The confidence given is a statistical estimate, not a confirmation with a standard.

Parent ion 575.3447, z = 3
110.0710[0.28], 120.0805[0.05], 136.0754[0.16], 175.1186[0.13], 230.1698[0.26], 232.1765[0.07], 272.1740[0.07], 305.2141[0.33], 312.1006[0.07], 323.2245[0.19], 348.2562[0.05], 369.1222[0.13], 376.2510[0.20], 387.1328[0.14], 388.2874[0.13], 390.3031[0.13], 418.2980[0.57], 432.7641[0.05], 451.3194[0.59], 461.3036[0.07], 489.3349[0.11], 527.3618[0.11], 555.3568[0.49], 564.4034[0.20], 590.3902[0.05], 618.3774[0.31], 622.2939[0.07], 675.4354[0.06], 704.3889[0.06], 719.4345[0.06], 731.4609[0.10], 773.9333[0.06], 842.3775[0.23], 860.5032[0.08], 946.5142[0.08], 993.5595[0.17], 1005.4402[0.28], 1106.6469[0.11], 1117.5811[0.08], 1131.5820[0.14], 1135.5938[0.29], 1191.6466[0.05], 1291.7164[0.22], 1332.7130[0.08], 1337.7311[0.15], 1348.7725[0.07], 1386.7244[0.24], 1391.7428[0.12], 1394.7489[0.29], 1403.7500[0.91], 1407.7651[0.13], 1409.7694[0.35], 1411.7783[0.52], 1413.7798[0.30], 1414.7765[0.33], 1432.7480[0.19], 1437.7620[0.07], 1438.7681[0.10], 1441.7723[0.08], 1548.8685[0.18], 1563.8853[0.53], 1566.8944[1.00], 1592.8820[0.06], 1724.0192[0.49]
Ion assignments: y1 = 451.3194 | y4^2+ = 432.7641 | y5 = 993.5595 | y6 = 1106.6469 | y8 = 1348.7725 | b1 = 376.2510 | b2 = 489.3349 | b3 = 618.3774 | b4 = 731.4609 | b5 = 860.5032 | y3-NH3 = 719.4345 | a1 = 348.2562 | prec = 1724.0192 | cleaved tag = 305.2141
ID: [TMTpro]-ALELEQERK[TMTpro] - 0.90
Molecular formula: C63[13C]14H132N16[15N]4O23
Monoisotopic mass: 1723.0125 Da
Explained intensity: 20%
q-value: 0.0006
From protein: Moesin (Msn, P26041)
Neutral mass: 1723.012 Da
Order not shown by the fragments: Q6-R8

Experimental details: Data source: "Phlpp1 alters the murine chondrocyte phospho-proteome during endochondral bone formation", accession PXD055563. Taxonomy: Mus musculus. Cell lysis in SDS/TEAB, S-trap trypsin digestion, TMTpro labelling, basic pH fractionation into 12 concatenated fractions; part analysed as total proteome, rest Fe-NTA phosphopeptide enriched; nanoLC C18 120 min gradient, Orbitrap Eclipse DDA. Recorded for this sample: material: chondrocytes; extract: total protein (unenriched); fraction: 12. The protease here was trypsin.